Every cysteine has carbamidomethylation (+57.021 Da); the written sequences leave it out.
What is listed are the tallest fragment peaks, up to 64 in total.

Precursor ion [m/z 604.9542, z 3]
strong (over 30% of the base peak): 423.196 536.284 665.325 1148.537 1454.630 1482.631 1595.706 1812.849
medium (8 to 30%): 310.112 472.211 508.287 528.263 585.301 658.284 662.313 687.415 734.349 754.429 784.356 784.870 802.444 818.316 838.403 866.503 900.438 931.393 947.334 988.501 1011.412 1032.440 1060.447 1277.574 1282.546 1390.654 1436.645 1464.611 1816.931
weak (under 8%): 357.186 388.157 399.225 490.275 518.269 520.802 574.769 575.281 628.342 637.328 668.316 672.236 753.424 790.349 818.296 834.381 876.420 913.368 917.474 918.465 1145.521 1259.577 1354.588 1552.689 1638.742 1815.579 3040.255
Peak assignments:
687.415 → y6
802.444 → y7
917.474 → y8
988.501 → y9
1148.537 → y10
574.769 → y10^2+
1277.574 → y11
1390.654 → y12
838.403 → y15^2+
310.112 → b3
423.196 → b4
536.284 → b5
665.325 → b6
1011.412 → b9
1282.546 → b11
1482.631 → b13
1595.706 → b14
900.438 → y8-17
1259.577 → y11-18
518.269 → b5-18
1464.611 → b13-18
508.287 → a5
637.328 → a6
1454.630 → a13
1812.849 → precursor
357.186 → internal RAE
399.225 → internal GDLL
472.211 → internal DRAE
Assignment: HGDLLECADDRAELAK
Reliability: confident
Mods: only the fixed ones
Formula: C74H121N23O28S
Calculated monoisotopic mass: 1811.8472 Da
Mass error: -3.5 ppm
Explained intensity: 69%
Bonds covered: 12 of 15
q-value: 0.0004
Source protein: Albumin (Alb, P07724)
Residues: 271-286
Species: Mus musculus
Observed mass: 1811.841 Da
Cleavage: one end was not made by the enzyme

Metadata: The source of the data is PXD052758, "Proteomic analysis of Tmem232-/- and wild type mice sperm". Sample from Mus musculus. Sample details: material: sperm from caudal epididymis; time: 8 weeks old; multiplexed genotypes: Tmem232 knockout and wild type. Cleaved with trypsin. MS used: timsTOF Pro. These are deconvoluted peaks, so an ion of higher charge, the precursor included, can appear at its 1+ m/z.